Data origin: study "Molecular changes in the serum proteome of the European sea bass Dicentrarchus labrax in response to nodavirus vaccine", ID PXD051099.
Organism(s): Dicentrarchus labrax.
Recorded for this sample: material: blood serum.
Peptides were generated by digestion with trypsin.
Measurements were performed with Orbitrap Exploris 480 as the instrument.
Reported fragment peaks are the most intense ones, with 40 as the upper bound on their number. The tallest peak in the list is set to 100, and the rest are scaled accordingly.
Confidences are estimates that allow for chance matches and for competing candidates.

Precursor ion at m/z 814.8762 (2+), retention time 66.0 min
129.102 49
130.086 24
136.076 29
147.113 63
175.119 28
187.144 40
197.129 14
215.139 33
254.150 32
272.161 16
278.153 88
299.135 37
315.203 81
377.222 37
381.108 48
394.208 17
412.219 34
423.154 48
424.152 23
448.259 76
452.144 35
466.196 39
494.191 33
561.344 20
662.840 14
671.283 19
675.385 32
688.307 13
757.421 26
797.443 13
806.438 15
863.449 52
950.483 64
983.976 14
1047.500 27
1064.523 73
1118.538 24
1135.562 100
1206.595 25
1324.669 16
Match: ITGC[Trioxidation]AANSGMNIAVMK
Est. probability: 90%
Calculated monoisotopic mass: 1627.7368 Da
Precursor mass error: +0.6 ppm
Explained intensity: 72%
Bonds covered: 13 of 15
Species: Dicentrarchus labrax
Observed mass: 1627.738 Da
Peak assignments: 147.113 (y1); 278.153 (y2); 377.222 (y3); 448.259 (y4); 561.344 (y5); 675.385 (y6); 863.449 (y8); 950.483 (y9); 1064.523 (y10); 1135.562 (y11); 1206.595 (y12); 215.139 (b2); 272.161 (b3); 423.154 (b4); 494.191 (b5); 129.102 (y1-H2O); 130.086 (y1-NH3); 1047.500 (y10-NH3); 1118.538 (y11-NH3); 197.129 (b2-H2O); 254.150 (b3-H2O); 187.144 (a2); 466.196 (a5); 381.108 (int(TGC[Trioxidation]A))